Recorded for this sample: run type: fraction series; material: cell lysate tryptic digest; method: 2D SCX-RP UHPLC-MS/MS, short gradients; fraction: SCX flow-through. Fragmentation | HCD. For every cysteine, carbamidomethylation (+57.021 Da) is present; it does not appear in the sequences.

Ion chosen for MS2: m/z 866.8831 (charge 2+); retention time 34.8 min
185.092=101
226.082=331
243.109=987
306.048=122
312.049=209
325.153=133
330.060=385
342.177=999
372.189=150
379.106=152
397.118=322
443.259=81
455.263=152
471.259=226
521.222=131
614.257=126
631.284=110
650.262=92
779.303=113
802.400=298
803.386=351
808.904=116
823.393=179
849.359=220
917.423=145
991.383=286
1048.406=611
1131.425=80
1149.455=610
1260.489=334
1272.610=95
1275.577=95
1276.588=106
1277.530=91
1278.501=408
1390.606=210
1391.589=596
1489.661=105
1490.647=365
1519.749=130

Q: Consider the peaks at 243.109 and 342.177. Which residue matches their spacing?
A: Delta = 99.068; match: valine (V) (residue mass 99.068).

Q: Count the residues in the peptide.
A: Its length is 16 residues.

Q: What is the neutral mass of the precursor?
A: Computed: 1731.752 Da. Method: (m/z − 1.00728) × 2.

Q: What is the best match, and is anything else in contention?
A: NQVIQ[Deamidated]TGPDEEGSDDK
Confidence: firm, 98%

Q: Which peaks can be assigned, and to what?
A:
mz,ion
226.08,b2-NH3
243.11,b2
325.15,b3-NH3
342.18,b3
455.26,b4
521.22,y5
650.26,y6
779.30,y7
991.38,y9
1048.41,y10
1149.46,y11
1260.49,y12-H2O
1278.50,y12
1391.59,y13
1490.65,y14

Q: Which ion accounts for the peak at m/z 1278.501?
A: m/z: 1278.501 | Ion: y12 | Description: the last 12 residues (QTGPDEEGSDDK), charge 1+